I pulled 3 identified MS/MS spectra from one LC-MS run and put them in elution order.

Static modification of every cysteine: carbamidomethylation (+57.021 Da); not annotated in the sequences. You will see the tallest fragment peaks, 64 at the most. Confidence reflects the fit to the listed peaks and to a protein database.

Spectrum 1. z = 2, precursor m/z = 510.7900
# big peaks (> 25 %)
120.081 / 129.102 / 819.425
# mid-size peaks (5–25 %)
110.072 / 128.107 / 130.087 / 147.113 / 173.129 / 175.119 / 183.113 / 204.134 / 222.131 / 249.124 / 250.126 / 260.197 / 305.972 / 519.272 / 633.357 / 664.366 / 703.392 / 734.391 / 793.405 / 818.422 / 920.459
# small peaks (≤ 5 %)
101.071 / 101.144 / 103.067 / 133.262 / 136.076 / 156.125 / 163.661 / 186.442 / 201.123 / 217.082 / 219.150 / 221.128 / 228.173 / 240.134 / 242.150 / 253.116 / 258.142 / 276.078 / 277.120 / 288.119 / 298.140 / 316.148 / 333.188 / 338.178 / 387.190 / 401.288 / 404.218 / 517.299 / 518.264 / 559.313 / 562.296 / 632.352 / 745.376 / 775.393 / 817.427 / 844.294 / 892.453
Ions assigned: 147.113: y1; 404.218: y3; 517.299: y4; 664.366: y5; 793.405: y6; 228.173: b2; 129.102: y1-H2O; 130.087: y1-NH3; 258.142: y2-H2O; 387.190: y3-NH3; 775.393: y6-H2O; 518.264: int(EFLQ); 101.071: immonium Q; 120.081: immonium F
ID: VKEFLQEK - fairly high
Monoisotopic mass: 1019.5651 Da; Intensity explained: 42%; Backbone bonds with an ion: 5 of 7; Precursor neutral mass: 1019.565 Da

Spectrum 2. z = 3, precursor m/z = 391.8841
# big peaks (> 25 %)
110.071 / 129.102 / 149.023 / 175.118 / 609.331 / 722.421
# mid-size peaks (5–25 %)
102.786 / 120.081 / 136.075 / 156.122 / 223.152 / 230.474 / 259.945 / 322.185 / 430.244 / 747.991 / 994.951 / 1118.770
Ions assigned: 175.118: y1; 322.185: y2; 609.331: y5; 722.421: y6; 430.244: y7^2+; 110.071: immonium H; 120.081: immonium F
ID: LSNHISSLFR - fairly high
Monoisotopic mass: 1172.6302 Da; Intensity explained: 52%; Backbone bonds with an ion: 5 of 9; Taxon: Homo sapiens; Precursor neutral mass: 1172.630 Da

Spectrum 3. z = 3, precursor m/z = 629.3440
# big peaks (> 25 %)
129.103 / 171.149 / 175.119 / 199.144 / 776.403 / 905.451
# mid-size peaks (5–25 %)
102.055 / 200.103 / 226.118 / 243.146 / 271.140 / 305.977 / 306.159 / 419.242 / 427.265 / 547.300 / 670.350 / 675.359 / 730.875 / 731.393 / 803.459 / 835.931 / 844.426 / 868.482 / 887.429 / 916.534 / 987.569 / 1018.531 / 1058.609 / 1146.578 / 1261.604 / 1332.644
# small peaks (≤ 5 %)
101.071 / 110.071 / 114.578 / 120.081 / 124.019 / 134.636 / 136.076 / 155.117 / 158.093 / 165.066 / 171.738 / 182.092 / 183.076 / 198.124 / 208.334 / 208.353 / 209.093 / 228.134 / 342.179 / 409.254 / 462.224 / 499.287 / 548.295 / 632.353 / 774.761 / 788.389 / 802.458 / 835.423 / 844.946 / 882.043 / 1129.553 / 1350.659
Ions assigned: 175.119: y1; 306.159: y2; 419.242: y3; 547.300: y4; 675.359: y5; 776.403: y6; 905.451: y7; 1018.531: y8; 1146.578: y9; 1261.604: y10; 1332.644: y11; 730.875: y12^2+; 199.144: b2; 868.482: b8; 158.093: y1-NH3; 887.429: y7-H2O; 1129.553: y9-NH3; 835.423: y14-H2O^2+; 835.931: y14-NH3^2+; 171.149: a2; 228.134: int(LN); 243.146: int(NK); 427.265: int(LNKA); 101.071: immonium Q; 102.055: immonium E
ID: VVLNKADQIETQQLMR - high
Monoisotopic mass: 1885.0091 Da; Intensity explained: 68%; Backbone bonds with an ion: 13 of 15; Precursor neutral mass: 1885.010 Da

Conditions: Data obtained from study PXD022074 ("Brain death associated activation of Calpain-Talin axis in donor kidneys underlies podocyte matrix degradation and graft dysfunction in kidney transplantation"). The sample analysed here came from Homo sapiens. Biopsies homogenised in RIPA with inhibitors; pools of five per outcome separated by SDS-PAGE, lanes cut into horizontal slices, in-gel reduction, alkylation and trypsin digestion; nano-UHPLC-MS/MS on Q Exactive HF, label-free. Sample conditions: run type: fraction series; material: kidney cortex biopsy, pooled; fraction: gel slice 12. Peptides were generated by digestion with trypsin. Mass spectrometer: Q Exactive HF.